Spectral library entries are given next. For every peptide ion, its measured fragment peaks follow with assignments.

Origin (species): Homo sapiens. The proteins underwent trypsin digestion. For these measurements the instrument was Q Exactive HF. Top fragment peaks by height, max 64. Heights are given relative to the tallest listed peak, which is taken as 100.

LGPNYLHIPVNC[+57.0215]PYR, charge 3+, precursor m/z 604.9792
127.086 [3] internal-GP-CO
129.102 [6]
130.086 [3]
136.076 [32] Y immonium
143.118 [6] a2+
147.113 [6]
155.081 [3] internal-GP
169.134 [13] internal-PV-CO
171.113 [8] b2+
175.119 [6] y1+
197.128 [5] internal-PV
212.103 [8] internal-PN
216.619 [3]
223.155 [6] internal-LH-CO
251.150 [8] internal-LH
261.157 [4]
299.139 [16]
311.172 [3] internal-PVN
313.158 [5]
327.133 [3]
364.235 [4] internal-LHI
375.165 [8] internal-PNY
378.202 [4]
392.195 [6]
404.192 [3]
414.213 [5] internal-YLH
418.209 [3] y3-NH3+
432.186 [3] internal-GPNY
435.236 [13] y3+
451.743 [9]
453.217 [8] y7++
488.249 [4] internal-PNYL
500.251 [5]
505.279 [4]
517.276 [3] a5+
528.249 [6] b5-NH3+
545.269 [3] b5+
595.262 [8] y4+
597.319 [5]
613.334 [3]
618.365 [3]
625.310 [21] internal-PNYLH
641.336 [5] b6-NH3+
654.335 [4]
658.356 [3] b6+
682.330 [9]
692.284 [3] y5-NH3+
709.307 [30] y5+
738.394 [11] internal-PNYLHI
767.418 [6] a7+
778.387 [3] b7-NH3+
795.414 [23] b7+
805.422 [4]
808.379 [9] y6+
809.372 [4]
850.421 [4] y14++
882.477 [9]
888.399 [4] y7-NH3+
902.472 [5]
905.428 [100] y7+
908.466 [5]
1018.512 [11] y8+
1155.574 [12] y9+
1268.655 [3] y10+
Confidence in the match: confident

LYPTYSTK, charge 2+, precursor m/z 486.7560
70.066 [29] P immonium
72.081 [25]
74.061 [6] T immonium
84.045 [7]
84.081 [14] K-NH3 immonium
86.097 [50] L/I immonium
88.040 [3]
101.071 [4]
102.055 [3]
110.071 [11]
117.102 [3]
120.080 [4]
129.102 [14] y1-H2O+
130.086 [6] y1-NH3+
131.081 [3]
133.043 [20]
136.076 [100] Y immonium
147.113 [14] y1+
159.076 [3]
169.133 [4]
171.113 [6] internal-PT-CO
175.119 [13]
181.097 [4] internal-PT-H2O
187.107 [3]
196.145 [17]
197.129 [13]
199.108 [6] internal-PT
200.139 [4]
214.155 [16]
224.140 [14]
225.098 [4]
225.122 [4]
232.139 [4]
242.149 [8]
248.159 [3] y2+
249.160 [77] a2+
255.145 [15]
260.105 [4]
272.171 [5]
276.162 [3]
277.153 [10] b2+
323.206 [5]
324.192 [4]
334.139 [3]
335.193 [10] y3+
339.183 [3]
341.217 [4]
344.158 [4]
348.681 [15] y6++
375.234 [3]
443.233 [3]
449.200 [3] internal-PTYS
472.288 [41]
477.763 [16]
498.256 [14] y4+
514.224 [3]
532.235 [4]
599.302 [15] y5+
600.298 [4]
609.287 [4]
632.317 [28]
678.335 [4]
696.354 [54] y6+
731.388 [22]
Confidence in the match: confident

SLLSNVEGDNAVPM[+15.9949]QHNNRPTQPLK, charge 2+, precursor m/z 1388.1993
201.124 [7] b2+
301.149 [5] internal-SNV
357.249 [13] y3+
497.267 [8] b5-H2O+
498.257 [6] b5-NH3+
586.357 [6] y5+
596.341 [5] b6-H2O+
597.325 [10] b6-NH3+
602.235 [5]
614.351 [17] b6+
683.413 [16] y6+
725.380 [5] b7-H2O+
743.393 [6] b7+
839.527 [7]
898.958 [4]
899.473 [5]
915.437 [13] b9+
927.492 [12]
930.978 [6] y16++
953.547 [9] y8+
1017.010 [5] y18++
1050.555 [4] y9-NH3+
1065.489 [5]
1067.597 [17] y9+
1082.509 [8] b11-H2O+
1083.496 [10] b11-NH3+
1100.516 [29] b11+
1154.584 [5]
1164.562 [6]
1181.570 [11] b12-H2O+
1182.569 [15] b12-NH3+
1199.597 [25] b12+
1200.585 [10]
1204.657 [18] y10+
1210.557 [6]
1220.560 [5]
1226.553 [5]
1315.653 [7]
1324.638 [5]
1332.717 [8] y11+
1347.686 [20]
1356.195 [62] prec-CH4SO++
1379.194 [5] prec-H2O++
1379.686 [20] prec-NH3++
1384.717 [6]
1430.679 [4]
1448.704 [5]
1494.782 [5]
1495.769 [9]
1512.805 [92] y13-CH4SO+
1558.781 [7] y13-H2O+
1559.782 [10] y13-NH3+
1576.803 [100] y13+
1611.862 [10] y14-CH4SO+
1675.867 [6] y14+
1676.893 [6]
1682.919 [5] y15-CH4SO+
1779.909 [5]
1796.941 [10] y16-CH4SO+
1798.932 [5]
1860.950 [12] y16+
2032.952 [5]
2094.019 [6]
2162.008 [8]
Confidence in the match: confident